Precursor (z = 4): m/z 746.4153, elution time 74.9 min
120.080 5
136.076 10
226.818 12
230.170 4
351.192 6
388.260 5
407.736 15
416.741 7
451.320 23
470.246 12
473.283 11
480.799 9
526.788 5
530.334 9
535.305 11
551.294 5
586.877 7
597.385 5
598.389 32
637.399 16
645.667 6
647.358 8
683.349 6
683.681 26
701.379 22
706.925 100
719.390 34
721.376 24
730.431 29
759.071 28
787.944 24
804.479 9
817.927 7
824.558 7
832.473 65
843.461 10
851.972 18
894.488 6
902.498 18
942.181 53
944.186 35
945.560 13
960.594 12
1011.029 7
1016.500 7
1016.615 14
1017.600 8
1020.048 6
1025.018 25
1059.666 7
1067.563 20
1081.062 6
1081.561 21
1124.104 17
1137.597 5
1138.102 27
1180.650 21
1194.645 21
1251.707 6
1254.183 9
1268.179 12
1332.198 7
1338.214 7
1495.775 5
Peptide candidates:
1. [+304.2071]-T[+27.9949]TPSIIAYTQDGETLVGQPAK[+304.2071]R, possible
2. [+304.2071]-TT[+27.9949]PSIIAYTQDGETLVGQPAK[+304.2071]R, possible
These differ only in where the modification sits.
Measured neutral mass: 2981.632 Da
Peak identities under the best match:
  136.076 Y immonium
  388.260 y4++
  480.799 y6++
  530.334 y7++
  535.305 b2
  586.877 y8++
  637.399 y9++
  701.379 b4-H2O
  719.390 b4
  730.431 y11++
  787.944 y12++
  804.479 a5
  832.473 b5
  843.461 y13-NH3++
  851.972 y13++
  902.498 y14++
  945.560 b6
  960.594 y6
  1011.029 y16-NH3++
  1059.666 y7

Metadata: Protease used: trypsin. The data come from Orbitrap Fusion Lumos.